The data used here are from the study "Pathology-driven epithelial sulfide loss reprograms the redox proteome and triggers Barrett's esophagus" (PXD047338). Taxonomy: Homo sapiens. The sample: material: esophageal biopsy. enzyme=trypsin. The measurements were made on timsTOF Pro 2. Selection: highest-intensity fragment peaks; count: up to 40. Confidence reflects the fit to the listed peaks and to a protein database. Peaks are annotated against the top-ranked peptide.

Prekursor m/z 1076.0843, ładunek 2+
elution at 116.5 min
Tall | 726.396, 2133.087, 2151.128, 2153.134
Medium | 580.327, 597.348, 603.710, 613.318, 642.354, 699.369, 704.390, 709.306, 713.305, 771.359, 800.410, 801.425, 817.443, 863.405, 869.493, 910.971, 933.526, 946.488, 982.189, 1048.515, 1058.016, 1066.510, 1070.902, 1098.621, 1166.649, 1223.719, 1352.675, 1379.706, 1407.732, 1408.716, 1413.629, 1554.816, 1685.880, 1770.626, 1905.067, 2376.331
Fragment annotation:
642.354,y5
869.493,y8
1166.649,y11
1554.816,y14
726.396,b6
1407.732,y13-18
1408.716,y13-17
946.488,y17-18^2+
580.327,b5-17
1379.706,b13-17
2151.128,precursor
Proposed sequence: QLLLEEW(ox)GPLSGGLELPQR
Confidence: low, 40%
Observed mass: 2150.154 Da